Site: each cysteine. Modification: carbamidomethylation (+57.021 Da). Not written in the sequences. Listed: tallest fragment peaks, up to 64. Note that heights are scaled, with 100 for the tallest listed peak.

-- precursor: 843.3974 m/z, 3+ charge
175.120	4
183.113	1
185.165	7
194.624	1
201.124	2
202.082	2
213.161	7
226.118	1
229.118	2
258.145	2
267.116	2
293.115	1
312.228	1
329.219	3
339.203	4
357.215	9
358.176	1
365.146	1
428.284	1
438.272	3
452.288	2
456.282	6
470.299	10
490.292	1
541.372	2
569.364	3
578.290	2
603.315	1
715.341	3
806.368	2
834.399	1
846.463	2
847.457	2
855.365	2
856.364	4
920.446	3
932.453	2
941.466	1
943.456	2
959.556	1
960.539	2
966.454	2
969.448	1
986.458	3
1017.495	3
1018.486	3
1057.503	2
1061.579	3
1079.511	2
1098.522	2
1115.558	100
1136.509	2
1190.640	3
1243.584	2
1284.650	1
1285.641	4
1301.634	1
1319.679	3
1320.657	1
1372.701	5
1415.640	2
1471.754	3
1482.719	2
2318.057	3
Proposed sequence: LPCGGIGVDSDTIWNEVHSSSAAR
ID confidence: 90%
Monoisotopic mass: 2527.1762 Da
Backbone bonds with an ion: 8 of 23
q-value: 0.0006
Order not shown by the fragments: L1-P2, G4-I13, E16-V17, S19-A23
Peaks accounted for: [(175.120, "y1"), (2318.057, "y22"), (715.341, "y7"), (1243.584, "y11"), (578.290, "y6"), (1057.503, "y10"), (1079.511, "y21++"), (943.456, "y9"), (358.176, "y7++")]

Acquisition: Organism(s): Danio rerio. Recorded for this sample: material: regenerating mandible tissue. The digestion used trypsin. The mass spectrometer used for acquisition was Q Exactive HF. The peak lists were processed by MaxQuant, which moves fragments of known charge to their 1+ m/z.